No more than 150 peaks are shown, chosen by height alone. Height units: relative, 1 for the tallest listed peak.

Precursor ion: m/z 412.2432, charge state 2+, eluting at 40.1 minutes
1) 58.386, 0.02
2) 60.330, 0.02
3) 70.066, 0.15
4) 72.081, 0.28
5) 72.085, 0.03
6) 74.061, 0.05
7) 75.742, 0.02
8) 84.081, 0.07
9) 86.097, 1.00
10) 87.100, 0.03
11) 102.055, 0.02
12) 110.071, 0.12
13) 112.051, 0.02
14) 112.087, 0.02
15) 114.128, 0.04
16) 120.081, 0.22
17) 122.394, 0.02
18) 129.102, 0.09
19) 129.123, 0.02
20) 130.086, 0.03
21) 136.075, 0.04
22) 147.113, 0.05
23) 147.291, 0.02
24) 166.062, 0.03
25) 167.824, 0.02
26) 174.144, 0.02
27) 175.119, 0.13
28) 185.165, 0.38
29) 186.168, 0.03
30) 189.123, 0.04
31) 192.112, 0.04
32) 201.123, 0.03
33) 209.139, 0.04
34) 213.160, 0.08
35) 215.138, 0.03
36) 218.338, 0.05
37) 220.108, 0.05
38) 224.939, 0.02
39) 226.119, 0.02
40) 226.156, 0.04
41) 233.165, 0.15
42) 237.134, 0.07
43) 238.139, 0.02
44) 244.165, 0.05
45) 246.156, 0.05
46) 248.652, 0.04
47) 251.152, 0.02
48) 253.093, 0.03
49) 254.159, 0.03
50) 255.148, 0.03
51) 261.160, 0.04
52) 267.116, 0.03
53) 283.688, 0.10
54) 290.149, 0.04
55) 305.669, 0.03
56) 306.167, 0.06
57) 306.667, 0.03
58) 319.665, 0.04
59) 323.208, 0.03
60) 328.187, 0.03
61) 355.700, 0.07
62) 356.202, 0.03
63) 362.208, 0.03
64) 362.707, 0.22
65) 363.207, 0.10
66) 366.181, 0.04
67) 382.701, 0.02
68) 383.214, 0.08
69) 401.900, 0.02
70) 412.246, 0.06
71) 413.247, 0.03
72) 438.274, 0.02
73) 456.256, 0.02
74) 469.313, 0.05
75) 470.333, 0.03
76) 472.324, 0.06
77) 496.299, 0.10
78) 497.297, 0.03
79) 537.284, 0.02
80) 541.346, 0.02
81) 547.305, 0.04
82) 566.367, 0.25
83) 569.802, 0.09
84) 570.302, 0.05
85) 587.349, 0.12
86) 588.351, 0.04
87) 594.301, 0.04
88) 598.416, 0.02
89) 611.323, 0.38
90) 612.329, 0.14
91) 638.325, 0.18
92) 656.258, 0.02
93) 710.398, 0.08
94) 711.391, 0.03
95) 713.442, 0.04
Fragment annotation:
m/z 72.081: imm V
m/z 86.097: imm L/I
m/z 87.100: imm L/I isotope
m/z 110.071: imm H
m/z 112.087: imm R-NH3
m/z 175.119: y1
m/z 185.165: a2
m/z 186.168: a2 isotope
m/z 213.160: b2
m/z 246.156: y2
m/z 248.652: y4++
m/z 251.152: internal LH
m/z 306.167: y5++
m/z 306.667: y5++ isotope
m/z 328.187: b3
m/z 355.700: y6++
m/z 356.202: y6++ isotope
m/z 366.181: internal DLH
m/z 383.214: y3
m/z 412.246: parent++
m/z 496.299: y4
m/z 497.297: y4 isotope
m/z 594.301: y5-NH3
m/z 611.323: y5
m/z 612.329: y5 isotope
m/z 710.398: y6
m/z 711.391: y6 isotope
Top candidate: LVDLHAR (confidence 0.99)
Molecular formula: C36H62N12O10
Precursor error: +0.8 ppm
Explained intensity: 49%
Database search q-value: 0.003
Termini: one end was not made by the enzyme

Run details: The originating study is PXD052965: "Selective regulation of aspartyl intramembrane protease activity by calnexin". The specimen is from Mus musculus. The proteins were cleaved with trypsin. Instrument of acquisition: Q Exactive HF.